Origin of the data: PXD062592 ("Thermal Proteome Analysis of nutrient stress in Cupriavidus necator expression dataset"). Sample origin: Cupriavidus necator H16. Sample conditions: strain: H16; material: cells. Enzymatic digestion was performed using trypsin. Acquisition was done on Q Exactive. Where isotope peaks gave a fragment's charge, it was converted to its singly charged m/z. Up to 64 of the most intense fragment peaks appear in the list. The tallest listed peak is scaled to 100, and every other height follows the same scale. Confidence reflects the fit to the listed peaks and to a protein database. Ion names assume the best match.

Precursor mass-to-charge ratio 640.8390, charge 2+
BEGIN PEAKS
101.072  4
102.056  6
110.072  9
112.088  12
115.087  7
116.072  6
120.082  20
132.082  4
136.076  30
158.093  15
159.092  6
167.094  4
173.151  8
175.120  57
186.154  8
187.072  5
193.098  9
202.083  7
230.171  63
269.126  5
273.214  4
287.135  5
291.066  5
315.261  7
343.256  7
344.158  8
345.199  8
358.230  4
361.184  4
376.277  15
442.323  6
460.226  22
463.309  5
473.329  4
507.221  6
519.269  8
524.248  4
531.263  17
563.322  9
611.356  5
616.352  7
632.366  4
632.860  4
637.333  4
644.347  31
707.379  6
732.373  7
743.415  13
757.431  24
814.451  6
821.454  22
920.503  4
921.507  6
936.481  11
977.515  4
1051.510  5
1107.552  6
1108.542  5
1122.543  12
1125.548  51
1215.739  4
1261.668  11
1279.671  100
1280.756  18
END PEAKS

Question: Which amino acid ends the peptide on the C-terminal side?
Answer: Arginine, R.

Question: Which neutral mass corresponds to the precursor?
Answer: 1279.663 Da. Working: subtract the proton mass 1.00728 from the m/z, then multiply by 2.

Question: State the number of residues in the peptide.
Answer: Its length is 9 residues.

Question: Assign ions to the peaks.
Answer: 175.120 -> y1 +R, 361.184 -> y3 +GE, 524.248 -> y4 +Y, 637.333 -> y5 +L, 821.454 -> y7 +AL, 936.481 -> y8 +D, 345.199 -> b1 +[+229.1629]-D, 460.226 -> b2 +D, 531.263 -> b3 +A, 644.347 -> b4 +L, 757.431 -> b5 +L, 920.503 -> b6 +Y, 977.515 -> b7 +G, 158.093 -> y1-NH3, 287.135 -> y2-NH3, 344.158 -> y3-NH3, 507.221 -> y4-NH3, 616.352 -> a4, 102.056 -> immonium E, 112.088 -> immonium R-NH3, 136.076 -> immonium Y, 230.171 -> intact tag

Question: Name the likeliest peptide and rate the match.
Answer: [+229.1629]-DDALLYGER
Reliability: firm, 99%

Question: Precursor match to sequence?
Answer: Referenced to the computed m/z of 640.8378, the error is +1.8 ppm.

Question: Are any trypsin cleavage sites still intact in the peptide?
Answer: No, none.